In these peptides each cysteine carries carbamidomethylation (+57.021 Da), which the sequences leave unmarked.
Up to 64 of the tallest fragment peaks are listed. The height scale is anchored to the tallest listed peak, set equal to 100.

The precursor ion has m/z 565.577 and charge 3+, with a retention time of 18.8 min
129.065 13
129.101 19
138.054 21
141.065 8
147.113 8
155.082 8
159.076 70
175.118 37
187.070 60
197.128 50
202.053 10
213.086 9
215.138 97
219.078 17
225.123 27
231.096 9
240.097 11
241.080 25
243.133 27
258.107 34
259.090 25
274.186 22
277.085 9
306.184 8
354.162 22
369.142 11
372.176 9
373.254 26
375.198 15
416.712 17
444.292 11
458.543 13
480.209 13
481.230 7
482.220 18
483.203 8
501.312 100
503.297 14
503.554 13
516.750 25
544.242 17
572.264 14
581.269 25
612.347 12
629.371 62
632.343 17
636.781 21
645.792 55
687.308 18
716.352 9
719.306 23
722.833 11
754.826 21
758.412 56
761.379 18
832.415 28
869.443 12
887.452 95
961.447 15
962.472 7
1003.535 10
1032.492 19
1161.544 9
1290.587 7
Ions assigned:
175.118 y1
375.198 y3
503.297 y4
632.343 y5
761.379 y6
832.415 y7
416.712 y7++
961.447 y8
481.230 y8++
1032.492 y9
516.750 y9++
1161.544 y10
581.269 y10++
1290.587 y11
645.792 y11++
719.306 y12++
754.826 y13++
503.554 y13+++
187.070 b2
258.107 b3
572.264 y10-H2O++
636.781 y11-H2O++
687.308 y12-CH4SO++
722.833 y13-CH4SO++
240.097 b3-H2O
159.076 a2
544.242 parent-CH4SO+++
Possible peptides:
- DAAM(ox)EEAEAEEKAER - very high
Modifications: oxidation on M4; Share of listed intensity explained: 41%; Cleavages seen: 12 of 14; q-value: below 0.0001; From protein: Probable Hsp90 co-chaperone cdc37 (cdc-37, O02108); Taxon: Caenorhabditis elegans; Measured neutral mass: 1693.709 Da

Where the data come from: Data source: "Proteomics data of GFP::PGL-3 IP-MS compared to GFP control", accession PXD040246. Organism: Caenorhabditis elegans. Sample conditions: material: embryos; treatment: heat stress (26 °C); extract: GFP-Trap immunoprecipitation. The proteins underwent trypsin digestion. For these measurements the instrument was Orbitrap Exploris 480 and fragmentation was done by HCD.